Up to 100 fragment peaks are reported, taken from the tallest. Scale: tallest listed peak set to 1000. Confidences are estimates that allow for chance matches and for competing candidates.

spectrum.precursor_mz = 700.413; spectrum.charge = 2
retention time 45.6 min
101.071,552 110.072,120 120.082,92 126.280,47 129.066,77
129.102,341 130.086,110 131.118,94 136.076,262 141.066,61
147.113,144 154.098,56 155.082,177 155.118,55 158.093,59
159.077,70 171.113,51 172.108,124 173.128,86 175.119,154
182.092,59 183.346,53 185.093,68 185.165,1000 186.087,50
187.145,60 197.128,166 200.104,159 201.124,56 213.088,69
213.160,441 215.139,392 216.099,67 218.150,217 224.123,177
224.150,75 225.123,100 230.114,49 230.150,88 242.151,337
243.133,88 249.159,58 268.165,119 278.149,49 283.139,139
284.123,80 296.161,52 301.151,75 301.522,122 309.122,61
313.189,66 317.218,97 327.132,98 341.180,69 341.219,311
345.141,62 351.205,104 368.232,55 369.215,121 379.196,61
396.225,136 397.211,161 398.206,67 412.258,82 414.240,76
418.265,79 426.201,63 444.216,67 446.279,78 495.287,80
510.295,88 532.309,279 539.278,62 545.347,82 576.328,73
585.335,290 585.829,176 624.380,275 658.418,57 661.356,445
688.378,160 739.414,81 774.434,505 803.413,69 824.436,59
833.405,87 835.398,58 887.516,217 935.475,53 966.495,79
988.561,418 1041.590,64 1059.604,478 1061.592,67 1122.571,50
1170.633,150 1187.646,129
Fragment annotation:
y1	147.11
y2	218.15
y3	317.22
y4	418.27
y5	532.31
y6	661.36
y7	774.43
y8	887.52
y9	988.56
y10	1059.60
b2	213.16
b3	341.22
b4	412.26
y1-H2O	129.10
y1-NH3	130.09
y2-NH3	201.12
y10-H2O	1041.59
y11-NH3	1170.63
y11-H2O++	585.34
y11-NH3++	585.83
b5-H2O	495.29
a2	185.17
int(VA)	171.11
int(QA-CO)	172.11
int(TL-CO)	187.15
int(TL-H2O)	197.13
int(QA)	200.10
int(TL)	215.14
int(NT)	216.10
int(IE-H2O)	225.12
int(LQ)	242.15
int(IE)	243.13
int(QAT-H2O)	283.14
int(QAT)	301.15
int(LQA)	313.19
int(ENT-H2O)	327.13
int(ENT)	345.14
Imm-Q	101.07
Top candidate: VLQATLIENTVAK, secure
Formula: C62H110N16O20 | Theoretical neutral mass: 1398.8082 Da | Bonds covered: 11 of 12 | From protein: Site-2 protease family protein (OGH68_26915, A0ABY6ICJ6) | Position in protein: 234-246 | Neutral mass: 1398.811 Da | Order not fixed by the main ion series: V1-L2

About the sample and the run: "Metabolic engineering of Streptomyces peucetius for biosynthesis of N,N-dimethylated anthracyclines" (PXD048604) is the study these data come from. The sample was sourced from Streptomyces peucetius subsp. caesius. The digesting enzyme was trypsin. Recorded with HCD fragmentation (instrument: Q Exactive HF).